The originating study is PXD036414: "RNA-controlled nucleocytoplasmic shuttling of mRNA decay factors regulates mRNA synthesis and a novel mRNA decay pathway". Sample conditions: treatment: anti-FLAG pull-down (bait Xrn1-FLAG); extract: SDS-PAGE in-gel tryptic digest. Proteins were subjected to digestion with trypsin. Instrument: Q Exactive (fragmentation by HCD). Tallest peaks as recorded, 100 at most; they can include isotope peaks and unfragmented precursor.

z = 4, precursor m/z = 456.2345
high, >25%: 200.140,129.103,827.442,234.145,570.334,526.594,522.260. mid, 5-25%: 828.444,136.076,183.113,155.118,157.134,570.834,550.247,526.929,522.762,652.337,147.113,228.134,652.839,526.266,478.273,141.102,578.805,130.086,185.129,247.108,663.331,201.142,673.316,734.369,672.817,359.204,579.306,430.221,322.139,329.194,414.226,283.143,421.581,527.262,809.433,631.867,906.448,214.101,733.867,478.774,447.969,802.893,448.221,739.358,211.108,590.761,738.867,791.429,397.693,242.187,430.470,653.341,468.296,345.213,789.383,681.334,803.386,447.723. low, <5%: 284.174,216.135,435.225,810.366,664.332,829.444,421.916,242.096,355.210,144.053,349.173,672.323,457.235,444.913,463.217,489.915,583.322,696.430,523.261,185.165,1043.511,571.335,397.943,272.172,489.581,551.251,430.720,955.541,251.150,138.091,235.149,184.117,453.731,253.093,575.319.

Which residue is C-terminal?
K, lysine.

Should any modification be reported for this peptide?
No.

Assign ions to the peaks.
* 147.113 = y1+ +K
* 234.145 = y2+ +S
* 349.173 = y3+ +D
* 463.217 = y4+ +N
* 550.247 = y5+ +S
* 663.331 = y6+ +I
* 791.429 = y7+ +K
* 906.448 = y8+ +D
* 453.731 = y8++
* 1043.511 = y9+ +H
* 522.260 = y9++
* 578.805 = y10++ +I
* 652.337 = y11++ +F
* 435.225 = y11+++
* 733.867 = y12++ +Y
* 489.581 = y12+++
* 228.134 = b2+ +NL
* 129.103 = y1-H2O+
* 130.086 = y1-NH3+
* 216.135 = y2-H2O+
* 789.383 = y13-NH3++
* 211.108 = b2-NH3+
* 200.140 = a2+
* 136.076 = Imm-Y
* 201.142 = a2+ 13C
* 235.149 = y2+ 13C
* 489.915 = y12+++ 13C
* 522.762 = y9++ 13C
* 523.261 = y9++ 13C2
* 551.251 = y5+ 13C
* 579.306 = y10++ 13C
* 652.839 = y11++ 13C
* 653.341 = y11++ 13C2
* 664.332 = y6+ 13C
* 734.369 = y12++ 13C

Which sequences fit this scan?
NLQYFIHDKISNDSK, probability 99%
Looks chimeric with: NIALKPFDIAHK/3 at m/z 456.27, with y2+ 284.174, y3+ 355.210, y4+ 468.296, y5+ 583.322, y7+ 827.442, y8+ 955.541